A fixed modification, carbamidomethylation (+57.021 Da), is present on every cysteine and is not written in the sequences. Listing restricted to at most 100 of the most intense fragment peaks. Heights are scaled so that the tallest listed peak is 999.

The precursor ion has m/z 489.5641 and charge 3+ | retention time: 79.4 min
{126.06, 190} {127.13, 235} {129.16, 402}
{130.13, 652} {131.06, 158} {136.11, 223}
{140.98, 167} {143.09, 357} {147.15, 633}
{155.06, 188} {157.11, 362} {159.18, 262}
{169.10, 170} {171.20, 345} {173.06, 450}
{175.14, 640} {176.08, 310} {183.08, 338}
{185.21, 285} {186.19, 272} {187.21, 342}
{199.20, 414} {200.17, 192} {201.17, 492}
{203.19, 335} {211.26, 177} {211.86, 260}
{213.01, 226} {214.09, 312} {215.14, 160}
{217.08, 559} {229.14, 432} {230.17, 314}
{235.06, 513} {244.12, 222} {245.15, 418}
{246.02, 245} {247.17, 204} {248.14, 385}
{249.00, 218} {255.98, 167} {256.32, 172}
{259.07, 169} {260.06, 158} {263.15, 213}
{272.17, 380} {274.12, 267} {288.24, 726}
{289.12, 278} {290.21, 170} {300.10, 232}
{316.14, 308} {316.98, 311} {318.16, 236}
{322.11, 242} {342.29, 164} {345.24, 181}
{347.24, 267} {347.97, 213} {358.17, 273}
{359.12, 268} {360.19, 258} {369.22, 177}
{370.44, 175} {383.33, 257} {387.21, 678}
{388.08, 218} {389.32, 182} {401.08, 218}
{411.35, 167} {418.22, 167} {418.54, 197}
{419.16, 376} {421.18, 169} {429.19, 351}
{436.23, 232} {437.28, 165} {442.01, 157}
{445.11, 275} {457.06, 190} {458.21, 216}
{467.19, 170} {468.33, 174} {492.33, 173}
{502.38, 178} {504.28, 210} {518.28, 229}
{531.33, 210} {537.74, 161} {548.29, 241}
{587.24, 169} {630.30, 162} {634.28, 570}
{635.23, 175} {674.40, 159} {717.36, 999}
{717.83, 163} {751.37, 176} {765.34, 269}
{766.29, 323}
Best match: LDEAAMAMSEAVTK
Estimated confidence: high
Competing matches: none
Chemical formula: C60H103N15O23S2
Mass error: -6.0 ppm
Source protein: Nucleosome assembly protein (AB1Y20_002231, A0AB34JB57)
Protein positions: 17-30
Organism: Prymnesium parvum
Explained peaks:
* 147.15 = y1
* 201.17 = a2
* 229.14 = b2
* 248.14 = y2
* 347.24 = y3
* 358.17 = b3
* 383.33 = y7++
* 418.22 = y4
* 419.16 = y8++
* 429.19 = b4
* 634.28 = y6
* 635.23 = y6 M+1
* 765.34 = y7

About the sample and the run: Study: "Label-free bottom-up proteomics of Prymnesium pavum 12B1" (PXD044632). This sample is of Prymnesium parvum origin. Sample details: strain: 12B1; material: lyophilized cell pellet; extract: tryptic peptides (urea/SDS lysate). Proteolysis was carried out with trypsin. Fragment spectra were generated by HCD and measured on Orbitrap Fusion. MS2 resolution: low (0.5 m/z tolerance).